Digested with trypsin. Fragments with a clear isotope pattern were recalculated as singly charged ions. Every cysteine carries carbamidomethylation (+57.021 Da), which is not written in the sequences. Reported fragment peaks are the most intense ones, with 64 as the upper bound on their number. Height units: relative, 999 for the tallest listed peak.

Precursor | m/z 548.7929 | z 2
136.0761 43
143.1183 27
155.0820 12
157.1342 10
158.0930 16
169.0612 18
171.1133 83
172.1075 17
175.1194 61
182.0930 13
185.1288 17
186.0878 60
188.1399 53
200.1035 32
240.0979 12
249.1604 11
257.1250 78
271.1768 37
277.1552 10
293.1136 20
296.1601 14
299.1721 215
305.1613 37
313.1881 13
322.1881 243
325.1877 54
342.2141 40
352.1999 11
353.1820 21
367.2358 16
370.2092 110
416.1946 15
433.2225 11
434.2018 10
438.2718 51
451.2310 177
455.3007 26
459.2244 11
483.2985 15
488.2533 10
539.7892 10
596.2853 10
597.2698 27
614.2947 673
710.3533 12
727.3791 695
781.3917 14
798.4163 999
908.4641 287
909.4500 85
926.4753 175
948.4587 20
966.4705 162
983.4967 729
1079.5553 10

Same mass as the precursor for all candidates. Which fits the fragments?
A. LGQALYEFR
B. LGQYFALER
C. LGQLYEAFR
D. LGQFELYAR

Choose A, LGQALYEFR.

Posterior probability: 0.99
Labelled peaks:
- 136.0761: imm(Y)
- 143.1183: a2
- 157.1342: internal AL-CO
- 158.0930: y1-NH3
- 171.1133: b2
- 172.1075: internal QA-CO
- 175.1194: y1
- 185.1288: internal AL
- 186.0878: internal GQ
- 200.1035: internal QA
- 249.1604: internal LY-CO
- 257.1250: internal GQA
- 271.1768: a3
- 277.1552: internal LY
- 293.1136: internal YE
- 299.1721: b3
- 305.1613: y2-NH3
- 313.1881: internal QAL
- 322.1881: y2
- 342.2141: a4
- 352.1999: b4-H2O
- 353.1820: b4-NH3
- 370.2092: b4
- 433.2225: y3-H2O
- 434.2018: y3-NH3
- 451.2310: y3
- 455.3007: a5
- 483.2985: b5
- 539.7892: prec-H2O++
- 596.2853: y4-H2O
- 597.2698: y4-NH3
- 614.2947: y4
- 710.3533: y5-NH3
- 727.3791: y5
- 781.3917: y6-NH3
- 798.4163: y6
- 908.4641: y7-H2O
- 909.4500: y7-NH3
- 926.4753: y7
- 966.4705: y8-NH3
- 983.4967: y8